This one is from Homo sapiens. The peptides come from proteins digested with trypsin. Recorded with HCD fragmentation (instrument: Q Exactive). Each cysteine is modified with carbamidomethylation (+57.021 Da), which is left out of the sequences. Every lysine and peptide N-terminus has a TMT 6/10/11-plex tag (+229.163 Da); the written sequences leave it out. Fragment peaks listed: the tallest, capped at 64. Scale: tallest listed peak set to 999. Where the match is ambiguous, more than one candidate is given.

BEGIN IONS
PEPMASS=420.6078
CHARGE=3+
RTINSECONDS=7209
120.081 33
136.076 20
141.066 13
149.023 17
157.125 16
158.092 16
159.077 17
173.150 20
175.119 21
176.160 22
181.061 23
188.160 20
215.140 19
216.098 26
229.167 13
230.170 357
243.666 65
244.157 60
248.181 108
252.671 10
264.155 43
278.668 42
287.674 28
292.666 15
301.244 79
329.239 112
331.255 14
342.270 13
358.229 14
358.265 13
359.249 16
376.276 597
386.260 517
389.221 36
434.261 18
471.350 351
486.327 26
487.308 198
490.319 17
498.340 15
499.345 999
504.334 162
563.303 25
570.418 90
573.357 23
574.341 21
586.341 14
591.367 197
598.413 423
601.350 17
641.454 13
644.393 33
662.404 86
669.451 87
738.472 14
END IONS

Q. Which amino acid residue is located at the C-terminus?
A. Lysine, K.

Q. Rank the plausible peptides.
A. VGLVASQK 0.99

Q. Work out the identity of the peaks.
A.
499.345 → b3
376.276 → y1
386.260 → b2
598.413 → b4
230.170 → cleaved tag
471.350 → a3
487.308 → y2-NH3
591.367 → y3
504.334 → y2
329.239 → b1
570.418 → a4
669.451 → b5
662.404 → y4
301.244 → a1
244.157 → y2-NH3^2
644.393 → y4-H2O
287.674 → y3-NH3^2
216.098 → internal SQ
486.327 → y2-H2O
573.357 → y3-H2O
574.341 → y3-NH3
159.077 → internal AS
359.249 → y1-NH3
738.472 → b6-H2O
358.265 → a2
141.066 → internal AS-H2O
641.454 → a5
252.671 → y2^2

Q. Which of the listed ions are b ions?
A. b1, b2, b3, b4 and b5.